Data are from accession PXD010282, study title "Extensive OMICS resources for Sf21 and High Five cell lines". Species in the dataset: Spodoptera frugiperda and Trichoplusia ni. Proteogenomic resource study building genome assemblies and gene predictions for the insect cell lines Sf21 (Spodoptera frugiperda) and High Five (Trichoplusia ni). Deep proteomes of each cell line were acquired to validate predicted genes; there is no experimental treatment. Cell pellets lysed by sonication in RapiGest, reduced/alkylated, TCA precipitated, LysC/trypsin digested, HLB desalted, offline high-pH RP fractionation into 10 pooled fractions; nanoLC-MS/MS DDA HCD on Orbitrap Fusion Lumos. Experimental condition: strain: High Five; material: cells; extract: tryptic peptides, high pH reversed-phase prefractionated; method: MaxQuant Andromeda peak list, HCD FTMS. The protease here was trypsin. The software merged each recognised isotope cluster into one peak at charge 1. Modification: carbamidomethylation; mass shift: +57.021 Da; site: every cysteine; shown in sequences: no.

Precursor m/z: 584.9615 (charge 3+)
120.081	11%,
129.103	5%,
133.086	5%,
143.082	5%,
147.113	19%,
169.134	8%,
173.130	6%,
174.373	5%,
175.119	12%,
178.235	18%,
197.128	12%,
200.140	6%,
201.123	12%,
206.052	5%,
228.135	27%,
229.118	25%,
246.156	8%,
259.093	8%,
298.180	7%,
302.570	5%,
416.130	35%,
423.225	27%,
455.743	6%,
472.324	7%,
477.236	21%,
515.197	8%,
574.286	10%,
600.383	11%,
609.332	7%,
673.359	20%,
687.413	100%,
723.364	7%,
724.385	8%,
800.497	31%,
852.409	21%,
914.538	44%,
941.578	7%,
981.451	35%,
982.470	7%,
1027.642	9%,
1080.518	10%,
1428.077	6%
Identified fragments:
- y1 +K, 147.113
- y3 +FE, 423.225
- y5 +SV, 609.332
- y6 +N, 723.364
- y7 +E, 852.409
- y8 +E, 981.451
- y9 +V, 1080.518
- b2 +VE, 229.118
- b4 +FT, 477.236
- b5 +P, 574.286
- b6 +V, 673.359
- y1-H2O, 129.103
- a2, 201.123
- imm(F), 120.081
Possible sequences: {"VEFTPVVEENSVFEK": "99%"}
Formula: C80H121N17O27 | Matched intensity: 36% | Bonds covered: 10 of 14 | From protein: Nuclear pore complex protein Nup50-like (LOC113507998, A0A7E5X0P3) | Protein positions: 473-487 | Taxon: Trichoplusia ni